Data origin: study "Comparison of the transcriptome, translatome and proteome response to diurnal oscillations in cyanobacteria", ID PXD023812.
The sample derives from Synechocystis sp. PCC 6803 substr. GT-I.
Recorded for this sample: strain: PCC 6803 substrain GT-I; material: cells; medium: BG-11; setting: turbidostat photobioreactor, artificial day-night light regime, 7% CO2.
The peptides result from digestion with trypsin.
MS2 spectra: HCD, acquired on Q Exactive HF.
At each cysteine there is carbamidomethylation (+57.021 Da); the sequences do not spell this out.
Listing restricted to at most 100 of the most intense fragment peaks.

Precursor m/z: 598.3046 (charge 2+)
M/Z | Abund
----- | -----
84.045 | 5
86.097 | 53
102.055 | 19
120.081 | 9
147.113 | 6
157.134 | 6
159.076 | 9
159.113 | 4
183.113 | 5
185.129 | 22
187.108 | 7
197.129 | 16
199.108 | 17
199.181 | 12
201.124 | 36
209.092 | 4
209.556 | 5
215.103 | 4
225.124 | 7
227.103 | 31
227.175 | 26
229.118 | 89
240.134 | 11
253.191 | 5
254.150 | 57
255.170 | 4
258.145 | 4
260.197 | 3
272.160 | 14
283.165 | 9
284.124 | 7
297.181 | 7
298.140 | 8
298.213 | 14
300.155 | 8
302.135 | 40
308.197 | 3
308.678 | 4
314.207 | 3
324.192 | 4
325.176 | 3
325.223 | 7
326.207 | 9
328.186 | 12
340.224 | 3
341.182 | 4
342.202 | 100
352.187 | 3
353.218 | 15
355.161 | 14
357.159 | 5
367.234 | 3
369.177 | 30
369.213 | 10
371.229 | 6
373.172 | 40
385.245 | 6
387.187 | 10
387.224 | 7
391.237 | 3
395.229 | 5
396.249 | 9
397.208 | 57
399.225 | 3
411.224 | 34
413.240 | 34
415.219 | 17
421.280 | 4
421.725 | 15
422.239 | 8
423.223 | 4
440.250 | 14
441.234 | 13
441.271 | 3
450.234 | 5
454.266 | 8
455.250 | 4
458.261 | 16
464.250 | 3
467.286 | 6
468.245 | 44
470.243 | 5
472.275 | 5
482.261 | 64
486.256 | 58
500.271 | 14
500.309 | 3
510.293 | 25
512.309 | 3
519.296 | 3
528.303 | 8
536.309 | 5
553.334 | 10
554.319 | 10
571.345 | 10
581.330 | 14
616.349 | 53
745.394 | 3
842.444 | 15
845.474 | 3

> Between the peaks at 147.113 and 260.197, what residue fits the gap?
The separation is 113.084, consistent with leucine or isoleucine (L/I) at residue mass 113.084.

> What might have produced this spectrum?
[Gln->pyro-Glu]-QLEPEPGAMLK (confidence 0.99)

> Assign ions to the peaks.
86.097 Imm-L/I | 616.349 y6 | 102.055 Imm-E | 197.129 a2 | 842.444 y8 | 421.725 y8++ | 225.124 b2 | 147.113 y1 | 84.045 a1 | 308.678 y6++ | 260.197 y2 | 391.237 y3 | 519.296 y5 | 745.394 y7

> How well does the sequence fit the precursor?
Referenced to the computed m/z of 598.3050, the error is -0.7 ppm.

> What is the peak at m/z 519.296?
Ion y5 is the peak at m/z 519.296: the last 5 residues (GAMLK), charge 1+.